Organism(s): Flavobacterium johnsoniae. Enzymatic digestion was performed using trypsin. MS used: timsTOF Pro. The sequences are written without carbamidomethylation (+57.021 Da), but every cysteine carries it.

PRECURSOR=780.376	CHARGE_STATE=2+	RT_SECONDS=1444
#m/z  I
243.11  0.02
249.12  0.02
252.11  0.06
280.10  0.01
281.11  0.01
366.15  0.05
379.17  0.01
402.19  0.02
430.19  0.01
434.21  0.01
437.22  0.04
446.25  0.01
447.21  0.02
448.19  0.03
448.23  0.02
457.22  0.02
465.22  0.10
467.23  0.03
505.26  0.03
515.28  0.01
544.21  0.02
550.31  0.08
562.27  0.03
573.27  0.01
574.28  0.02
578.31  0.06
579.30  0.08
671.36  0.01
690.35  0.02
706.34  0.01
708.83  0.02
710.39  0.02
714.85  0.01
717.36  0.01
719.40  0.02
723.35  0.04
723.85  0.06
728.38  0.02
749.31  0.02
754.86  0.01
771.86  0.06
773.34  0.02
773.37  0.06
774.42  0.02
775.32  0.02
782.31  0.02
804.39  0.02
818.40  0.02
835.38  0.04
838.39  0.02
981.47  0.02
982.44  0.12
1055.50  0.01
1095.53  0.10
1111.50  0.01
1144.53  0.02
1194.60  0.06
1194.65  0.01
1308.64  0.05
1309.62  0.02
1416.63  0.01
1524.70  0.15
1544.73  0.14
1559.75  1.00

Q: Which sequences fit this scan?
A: NHNVIFENSAEASK (very strong, 99%)

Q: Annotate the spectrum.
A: 505.26 [y5+] | 706.34 [y7+] | 835.38 [y8+] | 982.44 [y9+] | 1095.53 [y10+] | 1194.60 [y11+] | 1308.64 [y12+] | 723.35 [y13++] | 252.11 [b2+] | 366.15 [b3+] | 465.22 [b4+] | 578.31 [b5+] | 1055.50 [b9+] | 574.28 [y6-H2O+] | 714.85 [y13-NH3++] | 447.21 [b4-H2O+] | 448.19 [b4-NH3+] | 437.22 [a4+] | 550.31 [a5+] | 771.86 [p-NH3++] | 1559.75 [p+] | 723.85 [y13++ iso1]

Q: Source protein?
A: Glucosamine-6-phosphate deaminase (nagB, A0A1M5J3R6), residues 23 to 36.

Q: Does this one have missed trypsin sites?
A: No missed cleavages.